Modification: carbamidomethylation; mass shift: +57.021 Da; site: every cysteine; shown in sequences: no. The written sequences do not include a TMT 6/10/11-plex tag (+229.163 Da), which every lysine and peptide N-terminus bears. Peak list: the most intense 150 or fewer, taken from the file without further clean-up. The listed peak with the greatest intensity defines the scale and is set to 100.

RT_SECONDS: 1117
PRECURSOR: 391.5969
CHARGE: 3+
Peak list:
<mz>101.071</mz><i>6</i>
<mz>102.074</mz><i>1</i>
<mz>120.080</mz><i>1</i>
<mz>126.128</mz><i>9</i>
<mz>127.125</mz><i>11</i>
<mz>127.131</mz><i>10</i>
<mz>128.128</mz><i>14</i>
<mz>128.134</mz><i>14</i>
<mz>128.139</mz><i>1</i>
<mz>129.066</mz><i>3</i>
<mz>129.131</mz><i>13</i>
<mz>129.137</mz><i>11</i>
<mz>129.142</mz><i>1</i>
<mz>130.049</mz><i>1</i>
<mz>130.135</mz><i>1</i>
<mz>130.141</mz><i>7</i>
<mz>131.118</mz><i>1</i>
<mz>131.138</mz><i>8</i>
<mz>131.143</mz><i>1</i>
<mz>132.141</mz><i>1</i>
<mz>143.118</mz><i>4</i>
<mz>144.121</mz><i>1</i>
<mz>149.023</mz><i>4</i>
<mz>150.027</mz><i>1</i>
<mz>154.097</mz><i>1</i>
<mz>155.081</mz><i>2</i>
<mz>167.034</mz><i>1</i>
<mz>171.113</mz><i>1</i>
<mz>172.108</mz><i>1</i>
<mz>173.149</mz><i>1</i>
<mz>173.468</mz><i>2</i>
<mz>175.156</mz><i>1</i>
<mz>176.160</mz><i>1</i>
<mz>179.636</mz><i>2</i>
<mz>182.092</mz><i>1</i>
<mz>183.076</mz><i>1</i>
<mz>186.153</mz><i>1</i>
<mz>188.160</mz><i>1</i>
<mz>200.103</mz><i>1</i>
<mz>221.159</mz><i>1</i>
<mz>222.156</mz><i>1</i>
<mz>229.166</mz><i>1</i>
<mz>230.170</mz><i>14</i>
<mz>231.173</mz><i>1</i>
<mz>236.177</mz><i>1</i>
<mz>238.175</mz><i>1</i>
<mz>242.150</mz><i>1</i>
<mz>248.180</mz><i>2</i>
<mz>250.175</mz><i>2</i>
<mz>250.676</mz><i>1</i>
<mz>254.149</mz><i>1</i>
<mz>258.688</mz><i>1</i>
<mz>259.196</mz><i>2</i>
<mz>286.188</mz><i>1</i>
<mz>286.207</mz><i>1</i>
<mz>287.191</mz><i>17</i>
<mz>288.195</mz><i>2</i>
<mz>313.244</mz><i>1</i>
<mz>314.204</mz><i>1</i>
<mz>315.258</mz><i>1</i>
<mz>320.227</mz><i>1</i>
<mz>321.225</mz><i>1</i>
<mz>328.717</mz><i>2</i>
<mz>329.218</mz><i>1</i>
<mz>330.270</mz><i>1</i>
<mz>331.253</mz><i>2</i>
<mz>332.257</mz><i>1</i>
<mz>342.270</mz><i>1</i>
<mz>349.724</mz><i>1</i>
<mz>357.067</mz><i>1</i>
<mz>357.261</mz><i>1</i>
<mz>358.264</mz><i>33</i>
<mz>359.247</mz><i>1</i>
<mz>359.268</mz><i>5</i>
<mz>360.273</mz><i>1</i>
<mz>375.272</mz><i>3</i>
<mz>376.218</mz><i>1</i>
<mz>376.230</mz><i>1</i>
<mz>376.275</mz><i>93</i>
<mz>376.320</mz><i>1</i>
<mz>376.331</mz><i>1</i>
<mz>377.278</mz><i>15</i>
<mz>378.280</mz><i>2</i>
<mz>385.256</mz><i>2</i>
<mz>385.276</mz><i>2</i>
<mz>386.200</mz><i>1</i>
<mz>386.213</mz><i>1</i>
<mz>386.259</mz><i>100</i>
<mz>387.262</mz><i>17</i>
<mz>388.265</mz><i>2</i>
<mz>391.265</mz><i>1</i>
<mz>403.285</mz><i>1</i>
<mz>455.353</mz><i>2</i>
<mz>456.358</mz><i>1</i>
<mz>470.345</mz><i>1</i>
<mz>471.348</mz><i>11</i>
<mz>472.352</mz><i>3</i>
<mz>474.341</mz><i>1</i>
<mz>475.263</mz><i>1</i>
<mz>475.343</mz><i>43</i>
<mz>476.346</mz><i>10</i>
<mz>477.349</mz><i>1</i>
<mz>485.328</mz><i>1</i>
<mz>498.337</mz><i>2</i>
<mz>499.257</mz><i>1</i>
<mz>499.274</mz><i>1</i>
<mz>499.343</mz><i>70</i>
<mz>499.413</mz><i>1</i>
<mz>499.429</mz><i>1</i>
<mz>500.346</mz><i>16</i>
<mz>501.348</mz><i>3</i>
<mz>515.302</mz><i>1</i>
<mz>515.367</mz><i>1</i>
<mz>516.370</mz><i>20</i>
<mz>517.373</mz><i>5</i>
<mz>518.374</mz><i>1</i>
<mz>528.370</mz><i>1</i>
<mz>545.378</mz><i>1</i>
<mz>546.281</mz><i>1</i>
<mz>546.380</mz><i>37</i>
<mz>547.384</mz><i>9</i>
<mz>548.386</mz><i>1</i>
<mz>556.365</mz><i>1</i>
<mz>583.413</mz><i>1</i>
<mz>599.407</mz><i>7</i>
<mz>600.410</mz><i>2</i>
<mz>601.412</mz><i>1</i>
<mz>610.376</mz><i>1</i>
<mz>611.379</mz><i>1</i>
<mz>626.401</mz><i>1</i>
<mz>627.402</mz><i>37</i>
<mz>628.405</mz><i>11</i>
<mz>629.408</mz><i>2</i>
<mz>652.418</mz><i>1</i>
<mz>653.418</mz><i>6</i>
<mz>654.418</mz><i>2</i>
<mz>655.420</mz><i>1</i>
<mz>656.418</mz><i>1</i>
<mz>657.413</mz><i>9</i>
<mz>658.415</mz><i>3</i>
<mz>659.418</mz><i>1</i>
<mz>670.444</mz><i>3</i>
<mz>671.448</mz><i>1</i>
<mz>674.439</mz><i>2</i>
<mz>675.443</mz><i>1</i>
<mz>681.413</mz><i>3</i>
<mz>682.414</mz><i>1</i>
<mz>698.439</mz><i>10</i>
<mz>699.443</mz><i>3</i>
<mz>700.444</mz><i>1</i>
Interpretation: GVLQAVK, secure
Formula: C48[13C]8H99N11[15N]2O13
Monoisotopic mass: 1171.7694 Da
Precursor error: -0.5 ppm
Share of listed intensity explained: 88%
Backbone bonds with an ion: 6 of 6
From protein: Enolase (CTHT_0067300, G0SGR6)
Residues: 61-67
Measured neutral mass: 1171.769 Da
Residues the ladder does not order: none
Matched peaks: 101.071 immonium Q | 102.074 immonium Q 13C | 126.128 reporter ion | 127.125 reporter ion | 127.131 reporter ion | 128.128 reporter ion | 128.134 reporter ion | 128.139 reporter ion | 129.131 reporter ion | 129.137 reporter ion | 129.142 reporter ion | 130.135 reporter ion | 130.141 reporter ion | 131.138 reporter ion | 131.143 reporter ion | 132.141 reporter ion 13C | 143.118 AV-CO internal | 144.121 AV-CO internal 13C | 171.113 AV internal | 172.108 QA-CO internal | 200.103 QA internal | 230.170 whole tag | 231.173 whole tag 13C | 238.175 y(2)++ | 242.150 LQ internal | 259.196 a(1)+ | 287.191 b(1)+ | 288.195 b(1)+ 13C | 358.264 a(2)+ | 359.247 y(1)-NH3+ | 359.268 a(2)+ 13C | 360.273 a(2)+ 13C2 | 376.275 y(1)+ | 377.278 y(1)+ 13C | 378.280 y(1)+ 13C2 | 386.259 b(2)+ | 387.262 b(2)+ 13C | 388.265 b(2)+ 13C2 | 471.348 a(3)+ | 472.352 a(3)+ 13C | 475.343 y(2)+ | 476.346 y(2)+ 13C | 477.349 y(2)+ 13C2 | 499.343 b(3)+ | 500.346 b(3)+ 13C | 501.348 b(3)+ 13C2 | 528.370 y(3)-H2O+ | 546.380 y(3)+ | 547.384 y(3)+ 13C | 548.386 y(3)+ 13C2 | 599.407 a(4)+ | 600.410 a(4)+ 13C | 601.412 a(4)+ 13C2 | 610.376 b(4)-NH3+ | 611.379 b(4)-NH3+ 13C | 627.402 b(4)+ | 628.405 b(4)+ 13C | 629.408 b(4)+ 13C2 | 657.413 y(4)-NH3+ | 658.415 y(4)-NH3+ 13C | 659.418 y(4)-NH3+ 13C2 | 670.444 a(5)+ | 671.448 a(5)+ 13C | 674.439 y(4)+ | 675.443 y(4)+ 13C | 681.413 b(5)-NH3+ | 682.414 b(5)-NH3+ 13C | 698.439 b(5)+ | 699.443 b(5)+ 13C | 700.444 b(5)+ 13C2

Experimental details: Sample origin: Thermochaetoides thermophila. Sample conditions: strain: CGMCC 3.17990; material: mycelium; medium: CCM medium; time: 3 days growth; temperature: 30, 50 and 55 °C mixed in one TMT set; fraction: 6. Proteolysis was carried out with trypsin. Fragmentation was carried out by HCD, with Q Exactive Plus as the instrument.